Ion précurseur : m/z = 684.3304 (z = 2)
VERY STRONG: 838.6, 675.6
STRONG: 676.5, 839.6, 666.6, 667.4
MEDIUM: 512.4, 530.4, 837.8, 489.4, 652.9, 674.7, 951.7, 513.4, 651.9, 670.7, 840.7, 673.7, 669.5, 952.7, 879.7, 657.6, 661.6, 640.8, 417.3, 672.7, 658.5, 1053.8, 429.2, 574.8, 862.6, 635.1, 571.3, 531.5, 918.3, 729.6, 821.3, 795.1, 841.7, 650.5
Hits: {"SNNTIYN(deam)ASVAGR": "60%"}
Observed mass: 1366.646 Da
Ion assignments:
m/z 838.6: y8
m/z 839.6: y8 iso1
m/z 512.4: b5-H2O
m/z 530.4: b5
m/z 489.4: y5
m/z 951.7: y9
m/z 952.7: y9 iso1
m/z 879.7: b8
m/z 657.6: y7-H2O
m/z 417.3: b4
m/z 862.6: b8-NH3
m/z 531.5: b5 iso1

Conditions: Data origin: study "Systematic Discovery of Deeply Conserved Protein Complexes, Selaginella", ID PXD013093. Sample organism: Selaginella moellendorffii. Sample conditions: run type: fraction series; material: green tissue; extract: native protein extract, size exclusion chromatography; fraction: SEC fraction 06. Protein digestion was performed with trypsin. The instrument in this experiment was Orbitrap Fusion Lumos. MS2 resolution: low (0.5 m/z tolerance).